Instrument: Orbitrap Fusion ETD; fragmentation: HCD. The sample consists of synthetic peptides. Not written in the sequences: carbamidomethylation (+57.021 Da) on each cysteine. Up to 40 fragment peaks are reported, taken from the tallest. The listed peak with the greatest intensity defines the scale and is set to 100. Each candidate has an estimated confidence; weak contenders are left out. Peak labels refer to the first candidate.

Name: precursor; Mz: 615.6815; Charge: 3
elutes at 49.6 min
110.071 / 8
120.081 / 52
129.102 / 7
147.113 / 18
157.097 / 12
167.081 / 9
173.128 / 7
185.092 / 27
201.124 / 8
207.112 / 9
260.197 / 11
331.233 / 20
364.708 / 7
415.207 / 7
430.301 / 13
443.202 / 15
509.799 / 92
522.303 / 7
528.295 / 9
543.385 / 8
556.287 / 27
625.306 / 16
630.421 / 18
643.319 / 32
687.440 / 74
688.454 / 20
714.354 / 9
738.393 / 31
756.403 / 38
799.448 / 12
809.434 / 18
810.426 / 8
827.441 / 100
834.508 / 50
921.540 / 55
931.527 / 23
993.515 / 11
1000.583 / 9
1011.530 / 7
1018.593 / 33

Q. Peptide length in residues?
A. The peptide has 18 residues.

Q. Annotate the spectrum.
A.
- 147.113: y1+ +K
- 260.197: y2+ +L
- 331.233: y3+ +A
- 430.301: y4+ +V
- 543.385: y5+ +L
- 630.421: y6+ +S
- 687.440: y7+ +G
- 834.508: y8+ +F
- 921.540: y9+ +S
- 1018.593: y10+ +P
- 509.799: y10++
- 443.202: b4+
- 556.287: b5+ +L
- 643.319: b6+ +S
- 756.403: b7+ +L
- 827.441: b8+ +A
- 1011.530: b10+ +PS
- 129.102: y1-H2O+
- 1000.583: y10-H2O+
- 625.306: b6-H2O+
- 738.393: b7-H2O+
- 809.434: b8-H2O+
- 993.515: b10-H2O+
- 207.112: a2+
- 415.207: a4+
- 528.295: a5+
- 799.448: a8+
- 157.097: internal PS-CO
- 167.081: internal PS-H2O
- 173.128: internal LS-CO
- 185.092: internal PS
- 201.124: internal LS
- 110.071: imm(H)
- 120.081: imm(F)
- 688.454: y7+ 13C
- 810.426: b8-H2O+ 13C

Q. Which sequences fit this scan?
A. SFAHLSLAPSFGSLVALK
Confidence: confident, 99%
Alternative assignments: none

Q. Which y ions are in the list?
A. y1, y2, y3, y4, y5, y6, y7, y8, y9 and y10.

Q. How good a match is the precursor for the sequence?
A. By calculation the m/z is 615.6805, which means an error of +1.7 ppm.

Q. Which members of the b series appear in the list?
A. b4, b5, b6, b7, b8 and b10.